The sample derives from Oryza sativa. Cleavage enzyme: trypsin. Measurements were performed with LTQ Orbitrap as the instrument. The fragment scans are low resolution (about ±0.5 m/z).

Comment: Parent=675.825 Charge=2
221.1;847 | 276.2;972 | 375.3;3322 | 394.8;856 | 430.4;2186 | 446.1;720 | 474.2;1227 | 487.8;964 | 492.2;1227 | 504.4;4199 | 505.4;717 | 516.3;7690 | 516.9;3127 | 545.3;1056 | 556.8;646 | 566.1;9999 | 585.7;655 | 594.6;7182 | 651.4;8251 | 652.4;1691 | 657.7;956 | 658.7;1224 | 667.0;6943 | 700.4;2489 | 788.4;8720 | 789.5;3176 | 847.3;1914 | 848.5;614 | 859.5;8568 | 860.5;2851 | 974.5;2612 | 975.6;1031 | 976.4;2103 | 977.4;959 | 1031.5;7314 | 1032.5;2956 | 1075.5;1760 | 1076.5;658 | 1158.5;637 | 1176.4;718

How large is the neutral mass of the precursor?
The neutral mass is 1349.635 Da, from (m/z − 1.00728) × 2.

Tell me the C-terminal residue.
The residue is arginine (R).

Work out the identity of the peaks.
276.2 y2, 375.3 y3, 504.4 y4, 651.4 y5, 788.4 y6, 394.8 y6^2+, 859.5 y7, 430.4 y7^2+, 974.5 y8, 487.8 y8^2+, 1031.5 y9, 516.3 y9^2+, 566.1 y10^2+, 594.6 y11^2+, 221.1 b2, 492.2 b5, 700.4 b7, 847.3 b8, 976.4 b9, 1075.5 b10, 1176.4 b11, 556.8 y10-H2O^2+, 474.2 b5-H2O, 545.3 b6-H2O, 1158.5 b11-H2O, 667.0 parent-H2O^2+, 505.4 y4 isotope, 652.4 y5 isotope, 789.5 y6 isotope, 848.5 b8 isotope, 860.5 y7 isotope, 975.6 y8 isotope, 977.4 b9 isotope, 1032.5 y9 isotope, 1076.5 b10 isotope

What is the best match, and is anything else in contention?
YGVGDAHFEVTR (99%)

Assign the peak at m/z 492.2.
m/z 492.2 is labelled b5, which refers to the first 5 residues (YGVGD), charge 1+.